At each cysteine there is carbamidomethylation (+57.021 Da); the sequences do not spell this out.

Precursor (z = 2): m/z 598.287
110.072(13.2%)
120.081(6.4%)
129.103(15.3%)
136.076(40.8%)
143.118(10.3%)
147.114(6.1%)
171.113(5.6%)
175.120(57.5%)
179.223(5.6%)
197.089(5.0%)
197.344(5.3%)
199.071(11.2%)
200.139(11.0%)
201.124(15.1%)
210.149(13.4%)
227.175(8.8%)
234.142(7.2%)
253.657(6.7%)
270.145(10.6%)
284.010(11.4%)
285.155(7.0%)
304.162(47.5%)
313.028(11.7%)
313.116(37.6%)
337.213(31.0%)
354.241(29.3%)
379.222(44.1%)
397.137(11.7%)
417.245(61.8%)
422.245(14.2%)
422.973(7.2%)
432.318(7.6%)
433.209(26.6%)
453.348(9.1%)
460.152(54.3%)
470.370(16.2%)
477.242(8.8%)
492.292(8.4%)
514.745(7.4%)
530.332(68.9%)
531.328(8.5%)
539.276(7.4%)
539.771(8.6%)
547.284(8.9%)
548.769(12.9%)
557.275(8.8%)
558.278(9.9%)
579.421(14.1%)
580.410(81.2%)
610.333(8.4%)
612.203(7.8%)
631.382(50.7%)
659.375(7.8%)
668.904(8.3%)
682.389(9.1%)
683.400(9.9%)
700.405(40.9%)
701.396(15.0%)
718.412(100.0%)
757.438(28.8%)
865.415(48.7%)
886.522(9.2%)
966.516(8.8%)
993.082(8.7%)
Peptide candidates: {"ESNM[+15.9949]STLLER": 0.99}
Modified residues: oxidation on M4
Matched intensity: 41%
Organism: Homo sapiens
Peak labels:
mz,ion
175.120,y1
199.071,b2-18
227.175,internal-LL
304.162,y2
313.116,b3-18
417.245,y3
460.152,b4-18
530.332,y4
631.382,y5
700.405,y6-18
718.412,y6

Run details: The sample is from Homo sapiens. Peptides were generated by digestion with trypsin. Precursors were fragmented using HCD.